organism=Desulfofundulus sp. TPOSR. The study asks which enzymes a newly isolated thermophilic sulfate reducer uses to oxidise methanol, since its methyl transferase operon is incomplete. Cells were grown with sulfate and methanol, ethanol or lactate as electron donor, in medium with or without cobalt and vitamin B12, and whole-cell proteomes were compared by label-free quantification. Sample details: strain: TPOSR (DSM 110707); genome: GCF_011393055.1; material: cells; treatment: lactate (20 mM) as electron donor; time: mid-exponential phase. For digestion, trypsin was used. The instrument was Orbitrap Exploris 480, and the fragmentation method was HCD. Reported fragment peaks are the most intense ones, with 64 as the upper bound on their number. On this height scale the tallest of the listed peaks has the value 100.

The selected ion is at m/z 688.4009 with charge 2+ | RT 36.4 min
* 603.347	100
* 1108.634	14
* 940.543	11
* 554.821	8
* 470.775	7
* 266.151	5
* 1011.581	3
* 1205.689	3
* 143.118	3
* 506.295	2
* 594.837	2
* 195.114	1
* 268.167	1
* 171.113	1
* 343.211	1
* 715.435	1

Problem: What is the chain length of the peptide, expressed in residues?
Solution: Residue count: 13.

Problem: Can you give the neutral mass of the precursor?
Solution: Take the m/z, subtract 1.00728, multiply what remains by 2, and you get 1374.787 Da.

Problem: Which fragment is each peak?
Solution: y3 (343.211), y6 (715.435), y8 (940.543), y8(2+) (470.775), y9 (1011.581), y9(2+) (506.295), y10 (1108.634), y10(2+) (554.821), y11 (1205.689), y11(2+) (603.347), b2 (171.113), b3 (268.167), y11-17(2+) (594.837), a2 (143.118), int. PP (195.114), int. PPA (266.151)

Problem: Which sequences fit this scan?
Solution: GLPPAPQMIKAPR
Confidence in the match: confident, 99%
Could also be: none

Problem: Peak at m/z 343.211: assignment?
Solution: m/z 343.211 is y3: the last 3 residues (APR), charge 1+.

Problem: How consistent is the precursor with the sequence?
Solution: The error is +4.8 ppm, given a calculated m/z of 688.3976.

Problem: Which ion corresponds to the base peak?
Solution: Identity of m/z 603.347: y11(2+) - the last 11 residues (PPAPQMIKAPR), charge 2+.